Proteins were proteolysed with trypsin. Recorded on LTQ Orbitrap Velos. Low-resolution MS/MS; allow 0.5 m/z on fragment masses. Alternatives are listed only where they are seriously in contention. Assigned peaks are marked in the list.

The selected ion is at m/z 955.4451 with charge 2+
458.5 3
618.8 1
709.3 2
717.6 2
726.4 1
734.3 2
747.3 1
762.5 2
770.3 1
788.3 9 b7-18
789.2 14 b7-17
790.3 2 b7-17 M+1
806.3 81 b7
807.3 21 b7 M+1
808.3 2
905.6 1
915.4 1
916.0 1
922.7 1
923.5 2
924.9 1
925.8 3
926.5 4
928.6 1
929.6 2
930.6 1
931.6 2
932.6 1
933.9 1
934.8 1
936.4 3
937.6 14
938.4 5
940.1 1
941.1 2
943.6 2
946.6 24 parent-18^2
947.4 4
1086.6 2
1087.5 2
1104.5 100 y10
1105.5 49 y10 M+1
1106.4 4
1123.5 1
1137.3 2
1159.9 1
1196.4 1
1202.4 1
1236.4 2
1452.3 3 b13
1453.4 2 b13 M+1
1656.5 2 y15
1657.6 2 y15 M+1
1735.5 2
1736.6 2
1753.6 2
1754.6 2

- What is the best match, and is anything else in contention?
  RPSSNC[Methylthio]DPYAVSEAIVR, 99%

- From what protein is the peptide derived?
  Glutamine synthetase (BEMITA_LOCUS6717, A0A7S5HG41), residues 347 to 363.

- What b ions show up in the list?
  b7 and b13.